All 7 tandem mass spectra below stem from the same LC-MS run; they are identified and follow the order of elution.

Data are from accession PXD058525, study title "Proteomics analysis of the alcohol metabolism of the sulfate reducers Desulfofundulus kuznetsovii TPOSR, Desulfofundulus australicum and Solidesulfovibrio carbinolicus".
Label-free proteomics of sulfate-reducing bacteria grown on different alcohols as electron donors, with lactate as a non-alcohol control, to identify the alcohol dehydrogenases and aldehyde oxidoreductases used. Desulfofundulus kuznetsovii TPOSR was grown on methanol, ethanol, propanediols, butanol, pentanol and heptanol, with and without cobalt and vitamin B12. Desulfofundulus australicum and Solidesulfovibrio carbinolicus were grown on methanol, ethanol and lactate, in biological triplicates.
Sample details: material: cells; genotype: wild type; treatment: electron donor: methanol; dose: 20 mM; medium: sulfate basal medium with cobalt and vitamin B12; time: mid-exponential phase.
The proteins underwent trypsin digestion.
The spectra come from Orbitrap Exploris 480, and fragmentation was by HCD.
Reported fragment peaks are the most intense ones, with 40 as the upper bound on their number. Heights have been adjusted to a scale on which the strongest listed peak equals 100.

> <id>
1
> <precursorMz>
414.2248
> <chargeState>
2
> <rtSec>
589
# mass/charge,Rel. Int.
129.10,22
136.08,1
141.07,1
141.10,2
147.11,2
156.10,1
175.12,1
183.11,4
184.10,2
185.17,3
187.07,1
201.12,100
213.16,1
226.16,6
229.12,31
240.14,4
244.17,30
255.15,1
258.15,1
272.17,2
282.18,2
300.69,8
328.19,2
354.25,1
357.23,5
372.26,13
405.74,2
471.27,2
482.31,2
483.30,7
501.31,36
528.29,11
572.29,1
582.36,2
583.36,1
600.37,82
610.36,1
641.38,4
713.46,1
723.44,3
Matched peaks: 175.12 [y1 +R] | 272.17 [y2 +P] | 471.27 [y4 +AQ] | 528.29 [y5 +G] | 641.38 [y6 +L] | 187.07 [b2 +AD] | 255.15 [y2-NH3]
Best match: ADLGAQPR [90%]
Chemical formula: C34H58N12O12 | Bonds covered: 5 of 7 | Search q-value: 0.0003 | Precursor neutral mass: 826.435 Da | Residues the ladder does not order: A1-D2, A5-Q6
Likely co-fragmented peptide: DLVEKPK, charge 2, m/z 414.75; its peaks: 147.11 [y1] | 229.12 [b2] | 244.17 [y2] | 328.19 [b3] | 372.26 [y3] | 501.31 [y4] | 600.37 [y5] | 713.46 [y6]

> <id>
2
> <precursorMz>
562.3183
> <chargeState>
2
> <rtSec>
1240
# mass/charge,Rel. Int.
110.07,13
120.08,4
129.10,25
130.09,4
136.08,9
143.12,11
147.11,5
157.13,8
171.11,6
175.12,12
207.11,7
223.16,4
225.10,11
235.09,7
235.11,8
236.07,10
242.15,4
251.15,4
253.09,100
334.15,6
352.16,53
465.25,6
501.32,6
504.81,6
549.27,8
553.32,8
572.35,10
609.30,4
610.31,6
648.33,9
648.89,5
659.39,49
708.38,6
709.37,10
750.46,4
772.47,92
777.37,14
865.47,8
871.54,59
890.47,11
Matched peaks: 175.12 [y1 +R] | 501.32 [y5] | 572.35 [y6 +A] | 659.39 [y7 +S] | 772.47 [y8 +L] | 871.54 [y9 +V] | 504.81 [y10^2+ +H] | 253.09 [b2 +DH] | 352.16 [b3 +V] | 465.25 [b4 +L] | 235.09 [b2-H2O] | 334.15 [b3-H2O] | 225.10 [a2] | 110.07 [H immonium]
Best match: DHVLSAALAAR [99%]
Chemical formula: C48H82N16O15 | Bonds covered: 7 of 10 | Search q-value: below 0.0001 | Precursor neutral mass: 1122.622 Da | Residues the ladder does not order: A7-A10

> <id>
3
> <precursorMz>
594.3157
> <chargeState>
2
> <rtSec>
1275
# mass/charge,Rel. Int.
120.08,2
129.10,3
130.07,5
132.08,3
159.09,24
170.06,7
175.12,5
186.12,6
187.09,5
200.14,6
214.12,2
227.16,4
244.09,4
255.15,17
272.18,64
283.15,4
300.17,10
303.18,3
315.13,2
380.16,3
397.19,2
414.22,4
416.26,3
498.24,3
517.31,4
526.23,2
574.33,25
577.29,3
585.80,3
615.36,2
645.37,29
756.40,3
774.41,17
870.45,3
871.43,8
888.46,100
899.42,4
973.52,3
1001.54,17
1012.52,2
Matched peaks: 175.12 [y1 +R] | 303.18 [y2 +Q] | 416.26 [y3 +I] | 517.31 [y4 +T] | 574.33 [y5 +G] | 645.37 [y6 +A] | 774.41 [y7 +E] | 888.46 [y8 +N] | 1001.54 [y9 +I] | 300.17 [b2 +WI] | 414.22 [b3 +N] | 756.40 [y7-H2O] | 870.45 [y8-H2O] | 871.43 [y8-NH3] | 397.19 [b3-NH3] | 526.23 [b4-NH3] | 272.18 [a2] | 585.80 [precursor-NH3^2+] | 244.09 [NE internal] | 315.13 [NEA internal] | 159.09 [W immonium]
Best match: WINEAGTIQR [99%]
Chemical formula: C52H82N16O16 | Bonds covered: 9 of 9 | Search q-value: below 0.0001 | Precursor neutral mass: 1186.617 Da | Residues the ladder does not order: none

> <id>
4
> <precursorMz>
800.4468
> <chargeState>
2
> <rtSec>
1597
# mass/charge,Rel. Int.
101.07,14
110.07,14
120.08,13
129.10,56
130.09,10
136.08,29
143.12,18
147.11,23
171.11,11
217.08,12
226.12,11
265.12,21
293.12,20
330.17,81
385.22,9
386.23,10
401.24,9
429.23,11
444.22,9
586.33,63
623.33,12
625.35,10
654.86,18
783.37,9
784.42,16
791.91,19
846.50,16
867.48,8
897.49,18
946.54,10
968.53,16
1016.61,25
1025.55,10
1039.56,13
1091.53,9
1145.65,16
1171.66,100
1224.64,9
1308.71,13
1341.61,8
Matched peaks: 147.11 [y1 +K] | 946.54 [y8] | 1171.66 [y10 +PQ] | 586.33 [y10^2+] | 217.08 [b2 +TD] | 330.17 [b3 +L] | 429.23 [b4 +V] | 129.10 [y1-H2O] | 130.09 [y1-NH3] | 1308.71 [b12-NH3] | 654.86 [b12-NH3^2+] | 401.24 [a4] | 226.12 [PQ internal] | 101.07 [Q immonium]
Best match: TDLVPQKDMLALQK [90%]
Chemical formula: C70H122N18O22S | Bonds covered: 5 of 13 | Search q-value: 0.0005 | Precursor neutral mass: 1598.879 Da | Residues the ladder does not order: T1-D2, P5-Q6, K7-Q13

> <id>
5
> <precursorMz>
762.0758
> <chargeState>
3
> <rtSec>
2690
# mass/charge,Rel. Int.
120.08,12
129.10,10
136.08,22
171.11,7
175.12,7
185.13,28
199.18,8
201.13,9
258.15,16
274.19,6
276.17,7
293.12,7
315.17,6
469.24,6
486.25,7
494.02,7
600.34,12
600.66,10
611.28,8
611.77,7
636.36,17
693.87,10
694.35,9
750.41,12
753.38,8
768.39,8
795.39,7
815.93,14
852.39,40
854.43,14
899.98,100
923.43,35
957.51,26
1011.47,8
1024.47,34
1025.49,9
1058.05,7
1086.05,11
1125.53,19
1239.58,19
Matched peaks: 175.12 [y1 +R] | 636.36 [y12^2+] | 693.87 [y13^2+ +D] | 750.41 [y14^2+ +L] | 815.93 [y15^2+ +M] | 899.98 [y17^2+ +PA] | 957.51 [y18^2+ +D] | 1086.05 [y21^2+ +GSL] | 171.11 [b2 +LG] | 258.15 [b3 +S] | 486.25 [b5 +LD]
Best match: LGSLDPAMLDAEGLAVLAESRR [90%]
Chemical formula: C97H166N28O33S | Bonds covered: 10 of 21 | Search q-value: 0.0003 | Precursor neutral mass: 2283.206 Da | Residues the ladder does not order: P6-A7, A11-R21

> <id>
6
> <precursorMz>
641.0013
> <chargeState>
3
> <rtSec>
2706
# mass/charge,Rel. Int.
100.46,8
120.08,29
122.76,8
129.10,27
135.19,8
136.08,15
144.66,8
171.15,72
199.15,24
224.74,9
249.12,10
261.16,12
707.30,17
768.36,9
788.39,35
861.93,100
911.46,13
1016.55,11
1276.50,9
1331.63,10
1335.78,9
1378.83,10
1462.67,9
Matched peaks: 261.16 [y2 +NK] | 707.30 [y6] | 788.39 [y13^2+] | 861.93 [y14^2+ +F] | 911.46 [y15^2+ +V] | 199.15 [b2 +VV] | 129.10 [y1-H2O] | 171.15 [a2] | 120.08 [F immonium]
Best match: VVFEELRDLLGEEMNK [90%]
Chemical formula: C84H137N21O28S | Bonds covered: 5 of 15 | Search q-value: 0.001 | Precursor neutral mass: 1919.982 Da | Residues the ladder does not order: E4-L10, G11-M14, N15-K16

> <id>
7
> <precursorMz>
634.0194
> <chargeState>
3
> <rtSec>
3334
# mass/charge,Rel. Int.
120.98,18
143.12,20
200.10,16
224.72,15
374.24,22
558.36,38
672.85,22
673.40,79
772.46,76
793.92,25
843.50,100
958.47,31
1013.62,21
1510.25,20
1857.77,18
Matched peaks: 374.24 [y4] | 558.36 [y6 +AL] | 673.40 [y7 +D] | 772.46 [y8 +V] | 843.50 [y9 +A] | 1013.62 [y11 +AV] | 958.47 [b11] | 200.10 [GAA internal]
Best match: AGMDALLSGAAVAVDALGGLK [90%]
Chemical formula: C82H142N22O27S | Bonds covered: 7 of 20 | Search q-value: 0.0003 | Precursor neutral mass: 1899.036 Da | Residues the ladder does not order: A1-A10, A16-L17, G18-K21